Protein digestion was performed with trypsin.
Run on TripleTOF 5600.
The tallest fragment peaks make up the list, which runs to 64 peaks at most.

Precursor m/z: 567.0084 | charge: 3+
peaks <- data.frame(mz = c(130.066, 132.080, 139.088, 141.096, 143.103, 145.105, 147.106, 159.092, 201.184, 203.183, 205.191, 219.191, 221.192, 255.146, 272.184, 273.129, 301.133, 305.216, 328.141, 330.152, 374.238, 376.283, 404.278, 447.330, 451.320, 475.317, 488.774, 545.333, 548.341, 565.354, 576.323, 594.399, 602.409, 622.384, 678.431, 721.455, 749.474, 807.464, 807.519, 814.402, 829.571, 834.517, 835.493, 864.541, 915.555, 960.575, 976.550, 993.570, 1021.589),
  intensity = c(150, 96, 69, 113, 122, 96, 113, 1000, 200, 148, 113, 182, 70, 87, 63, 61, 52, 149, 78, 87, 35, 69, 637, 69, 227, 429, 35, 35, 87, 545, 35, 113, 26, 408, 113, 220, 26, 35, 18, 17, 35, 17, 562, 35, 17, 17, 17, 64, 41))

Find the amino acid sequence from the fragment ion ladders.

Precursor at m/z 567.0084 and 3+, hence neutral mass 1698.003 Da.

Take a proton (1.007) as the start and read the b series from the N-terminus:
b1 404.278: +403.271 = V with the terminal +304.21
b2 475.317: +71.039 = A
b3 622.384: +147.067 = F
b4 721.455: +99.071 = V
b5 835.493: +114.038 = N
b6 1021.589: +186.096 = W
(MH+ - H2O) less the final b ion: 659.41 = an unread stretch

Combined: (+304.21)-VAFVNW<659.41>. These steps give only the mass of each gap.

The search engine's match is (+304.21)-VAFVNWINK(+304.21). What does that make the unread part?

659.41: INK(+304.21), 659.427 by calculation
Calculated mass 1698.008 Da; observed 1698.003 Da.

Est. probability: 99%
Peak labels: 159.092 is immonium W, 404.278 is b1, 835.493 is b5, 565.354 is y2, 475.317 is b2, 622.384 is b3, 451.320 is y1, 721.455 is b4, 594.399 is a3, 548.341 is y2-NH3, 376.283 is a1, 447.330 is a2, 1021.589 is b6, 864.541 is y4